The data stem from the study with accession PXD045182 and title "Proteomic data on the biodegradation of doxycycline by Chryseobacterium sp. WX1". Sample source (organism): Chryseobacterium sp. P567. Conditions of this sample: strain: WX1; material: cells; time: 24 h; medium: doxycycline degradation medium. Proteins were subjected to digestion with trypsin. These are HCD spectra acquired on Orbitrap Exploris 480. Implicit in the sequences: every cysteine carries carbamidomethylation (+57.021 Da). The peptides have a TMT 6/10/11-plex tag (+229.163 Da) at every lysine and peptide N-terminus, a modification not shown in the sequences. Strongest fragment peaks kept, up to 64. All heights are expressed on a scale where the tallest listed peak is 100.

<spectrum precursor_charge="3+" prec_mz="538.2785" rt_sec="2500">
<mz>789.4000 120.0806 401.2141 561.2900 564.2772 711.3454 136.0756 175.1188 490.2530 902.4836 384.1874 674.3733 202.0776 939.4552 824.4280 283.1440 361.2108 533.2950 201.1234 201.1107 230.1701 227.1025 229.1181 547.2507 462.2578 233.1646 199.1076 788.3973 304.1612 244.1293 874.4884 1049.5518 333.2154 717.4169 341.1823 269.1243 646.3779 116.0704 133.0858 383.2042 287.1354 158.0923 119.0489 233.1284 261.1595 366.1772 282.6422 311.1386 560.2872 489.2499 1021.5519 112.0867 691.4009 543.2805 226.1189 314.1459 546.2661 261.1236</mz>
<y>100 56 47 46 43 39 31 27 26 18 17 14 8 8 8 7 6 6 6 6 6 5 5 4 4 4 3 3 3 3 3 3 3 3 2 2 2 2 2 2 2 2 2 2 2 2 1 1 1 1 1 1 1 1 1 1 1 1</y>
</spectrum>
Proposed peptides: {"MEALDLFYPER": 0.99}
Monoisotopic mass: 1611.8170 Da | Share of listed intensity explained: 94% | Backbone bonds with an ion: 10 of 10 | Order not shown by the fragments: none
Peak assignments:
- immonium R-17, 112.0867
- immonium F, 120.0806
- immonium Y, 136.0756
- y1-17, 158.0923
- y1, 175.1188
- int PE-28, 199.1076
- y3^2+, 201.1107
- int LD-28, 201.1234
- int PE, 227.1025
- int LD, 229.1181
- intact tag, 230.1701
- int YP-28, 233.1284
- int LF-28, 233.1646
- int YP, 261.1236
- int LF, 261.1595
- y4^2+, 282.6422
- int FY-28, 283.1440
- y2-17, 287.1354
- y2, 304.1612
- int FY, 311.1386
- a1, 333.2154
- b1, 361.2108
- y3-18, 383.2042
- y3-17, 384.1874
- y3, 401.2141
- a2, 462.2578
- b2, 490.2530
- a3, 533.2950
- b3-18, 543.2805
- y4-18, 546.2661
- y4-17, 547.2507
- b3, 561.2900
- y4, 564.2772
- a4, 646.3779
- b4, 674.3733
- y5, 711.3454
- b5, 789.4000
- y6, 824.4280
- a6, 874.4884
- b6, 902.4836
- y7, 939.4552
- a7, 1021.5519
- b7, 1049.5518